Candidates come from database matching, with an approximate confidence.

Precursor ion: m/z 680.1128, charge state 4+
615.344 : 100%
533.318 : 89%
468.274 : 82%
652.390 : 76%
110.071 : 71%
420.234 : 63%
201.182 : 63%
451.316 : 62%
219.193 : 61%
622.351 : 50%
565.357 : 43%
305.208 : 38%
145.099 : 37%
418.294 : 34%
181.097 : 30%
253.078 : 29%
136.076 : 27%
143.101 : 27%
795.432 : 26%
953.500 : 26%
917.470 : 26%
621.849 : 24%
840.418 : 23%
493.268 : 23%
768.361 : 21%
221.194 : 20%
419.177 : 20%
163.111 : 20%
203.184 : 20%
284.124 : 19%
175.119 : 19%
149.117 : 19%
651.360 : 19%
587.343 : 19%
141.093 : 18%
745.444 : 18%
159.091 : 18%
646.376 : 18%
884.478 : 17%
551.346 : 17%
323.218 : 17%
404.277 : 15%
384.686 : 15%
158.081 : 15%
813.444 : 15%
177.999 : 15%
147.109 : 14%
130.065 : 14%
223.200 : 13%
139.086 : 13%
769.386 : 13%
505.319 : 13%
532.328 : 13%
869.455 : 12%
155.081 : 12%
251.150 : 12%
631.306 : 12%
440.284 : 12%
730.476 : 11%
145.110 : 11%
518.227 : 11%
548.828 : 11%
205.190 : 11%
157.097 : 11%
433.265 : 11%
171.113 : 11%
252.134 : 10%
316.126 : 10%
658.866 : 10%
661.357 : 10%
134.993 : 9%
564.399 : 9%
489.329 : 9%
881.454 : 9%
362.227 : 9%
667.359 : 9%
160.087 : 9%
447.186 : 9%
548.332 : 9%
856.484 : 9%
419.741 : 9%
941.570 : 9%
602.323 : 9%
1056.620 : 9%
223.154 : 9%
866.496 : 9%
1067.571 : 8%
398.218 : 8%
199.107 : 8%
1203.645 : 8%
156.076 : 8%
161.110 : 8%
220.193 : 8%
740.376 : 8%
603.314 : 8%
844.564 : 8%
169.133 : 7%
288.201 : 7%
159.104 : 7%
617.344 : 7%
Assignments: 451.316 -> y1+ +K(+304.21), 565.357 -> y2+ +N, 840.418 -> y4+ +C(+57.02)N(+0.98), 953.500 -> y5+ +L, 1203.645 -> y7+ +HI, 602.323 -> y7++, 658.866 -> y8++ +L, 917.470 -> y13++, 468.274 -> b1+ +(+304.21)-Y, 615.344 -> b2+ +F, 813.444 -> b4+ +PT, 884.478 -> b5+ +A, 548.332 -> y2-NH3+, 795.432 -> b4-H2O+, 440.284 -> a1+, 587.343 -> a2+, 856.484 -> a5+, 284.124 -> int(PGE), 447.186 -> int(PGEY), 631.306 -> int(PGEYAL), 110.071 -> imm. H, 136.076 -> imm. Y
Likeliest peptide: (+304.21)-YFPTAPGEYALHILC(+57.02)N(+0.98)NK(+304.21) (high)
Mods: an iTRAQ 8-plex tag on the N-terminus, carbamidomethylation on C15, deamidation on N16 and an iTRAQ 8-plex tag on K18
Formula: C111[13C]14H189N29[15N]2O34S
Mass error: +2.8 ppm
Cleavages seen: 10 of 17
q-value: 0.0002
Protein match: Putative filamin-A isoform X3 (C7M84_021887, A0A423U897)
Species: Penaeus vannamei
Residues the ladder does not order: P3-T4, P6-A10, H12-I13, C15-N16

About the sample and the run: Sample origin: Penaeus vannamei. Recorded for this sample: material: hepatopancreas; treatment: white spot syndrome virus infection; time: 12 h post infection. The proteins were cleaved with trypsin. Measured on Q Exactive HF.